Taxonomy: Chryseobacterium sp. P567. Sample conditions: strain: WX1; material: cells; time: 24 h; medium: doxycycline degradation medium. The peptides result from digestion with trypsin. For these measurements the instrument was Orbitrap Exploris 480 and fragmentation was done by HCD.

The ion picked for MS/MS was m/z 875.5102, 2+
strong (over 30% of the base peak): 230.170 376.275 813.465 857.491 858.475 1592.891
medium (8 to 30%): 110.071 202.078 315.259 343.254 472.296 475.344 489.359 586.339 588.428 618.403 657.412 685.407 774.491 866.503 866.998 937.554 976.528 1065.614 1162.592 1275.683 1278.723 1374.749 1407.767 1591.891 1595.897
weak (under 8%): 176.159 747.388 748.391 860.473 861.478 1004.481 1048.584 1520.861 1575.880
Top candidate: (tmt)-LENVQYGELVK(tmt)
Confidence: 99%
Precursor error: -1.1 ppm; Cleavages seen: 9 of 10; Observed mass: 1749.006 Da; Specificity: one end was not made by the enzyme; Order not fixed by the main ion series: G7-E8
Ions assigned:
- tag ion, 230.17
- a1+, 315.26
- b1+, 343.25
- y1+, 376.28
- b2+, 472.30
- y2+, 475.34
- b3+, 586.34
- y3+, 588.43
- a4+, 657.41
- b4+, 685.41
- y5+, 774.49
- b5+, 813.47
- p-H2O++, 866.50
- p-NH3++, 867.00
- y6+, 937.55
- b6+, 976.53
- y7-NH3+, 1048.58
- y7+, 1065.61
- b8+, 1162.59
- b9+, 1275.68
- y9+, 1278.72
- b10+, 1374.75
- y10+, 1407.77